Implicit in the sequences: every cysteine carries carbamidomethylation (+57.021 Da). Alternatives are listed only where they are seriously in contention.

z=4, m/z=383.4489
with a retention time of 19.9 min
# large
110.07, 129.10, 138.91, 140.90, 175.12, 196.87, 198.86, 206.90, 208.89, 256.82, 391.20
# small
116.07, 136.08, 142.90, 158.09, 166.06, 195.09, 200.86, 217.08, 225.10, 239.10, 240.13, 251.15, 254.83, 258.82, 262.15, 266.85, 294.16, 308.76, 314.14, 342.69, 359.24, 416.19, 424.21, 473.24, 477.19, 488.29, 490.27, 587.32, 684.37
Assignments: [(175.12, "y1"), (391.20, "y3"), (490.27, "y4"), (587.32, "y5"), (294.16, "y5^2"), (684.37, "y6"), (342.69, "y6^2"), (473.24, "y12^3"), (251.15, "b2"), (424.21, "b7^2"), (158.09, "y1-NH3"), (477.19, "internal HSHD"), (110.07, "imm. H")]
Rank 1: LHSHDEKPPVSER
Confidence in the match: 99%
Next best: none in contention
Modifications: none; Precursor mass error: +5.1 ppm; Backbone bonds with an ion: 7 of 12; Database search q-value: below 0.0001; From protein: Dolichyl-phosphate-mannose--protein mannosyltransferase 1 (PMT1, O74189); Protein's organism: Candida albicans; Neutral mass: 1529.766 Da; Order taken from the database: S3-K7, S11-E12

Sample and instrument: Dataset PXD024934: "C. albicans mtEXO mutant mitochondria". Sampled organism(s): Candida albicans. The digestion used trypsin. MS2 spectra: HCD, acquired on LTQ Orbitrap Elite.